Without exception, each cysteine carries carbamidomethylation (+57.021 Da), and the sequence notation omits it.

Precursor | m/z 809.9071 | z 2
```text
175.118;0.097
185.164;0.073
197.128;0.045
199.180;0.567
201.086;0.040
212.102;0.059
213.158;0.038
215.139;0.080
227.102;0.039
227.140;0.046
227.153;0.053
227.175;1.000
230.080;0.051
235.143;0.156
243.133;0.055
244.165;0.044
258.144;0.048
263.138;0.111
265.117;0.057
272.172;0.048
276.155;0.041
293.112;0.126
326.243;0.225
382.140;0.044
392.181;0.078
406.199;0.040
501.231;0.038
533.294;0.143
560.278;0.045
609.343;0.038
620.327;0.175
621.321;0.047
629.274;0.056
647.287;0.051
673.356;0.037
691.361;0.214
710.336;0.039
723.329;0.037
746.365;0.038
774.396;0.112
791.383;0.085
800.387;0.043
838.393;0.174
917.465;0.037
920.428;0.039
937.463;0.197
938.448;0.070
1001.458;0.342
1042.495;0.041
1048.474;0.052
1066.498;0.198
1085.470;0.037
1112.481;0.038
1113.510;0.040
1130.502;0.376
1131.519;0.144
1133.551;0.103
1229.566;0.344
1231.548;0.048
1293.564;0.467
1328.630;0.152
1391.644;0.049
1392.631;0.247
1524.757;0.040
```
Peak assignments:
276.155: y2 +EK
533.294: y5 +GSL
620.327: y6 +S
691.361: y7 +A
838.393: y8 +M[Oxidation]
1001.458: y9 +Y
501.231: y9++
1130.502: y10 +E
1293.564: y11 +Y
647.287: y11++
1392.631: y12 +V
227.175: b2 +LL
326.243: b3 +V
258.144: y2-H2O
673.356: y7-H2O
774.396: y8-CH4SO
937.463: y9-CH4SO
1066.498: y10-CH4SO
1112.481: y10-H2O
1229.566: y11-CH4SO
1328.630: y12-CH4SO
199.180: a2
185.164: LV-CO internal
213.158: LV internal
215.139: LE-CO internal
235.143: VY-CO internal
243.133: LE internal
263.138: VY internal
265.117: YE-CO internal
293.112: YE internal
382.140: YM[Oxidation]A internal
392.181: VYE internal
Ranking:
#1 LLVYEYM[Oxidation]ASGSLEK, 99%
Molecular formula: C73H115N15O24S
Error: +2.2 ppm
Explained intensity: 78%
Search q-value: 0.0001
Observed mass: 1617.800 Da

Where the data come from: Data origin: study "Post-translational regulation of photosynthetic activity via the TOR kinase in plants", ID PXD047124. Sample organism: Nicotiana benthamiana. Experimental condition: material: leaf; treatment: biotin labelling; extract: streptavidin enrichment of biotinylated proteins. For digestion, trypsin was used. The instrument was Q Exactive, and the fragmentation method was HCD.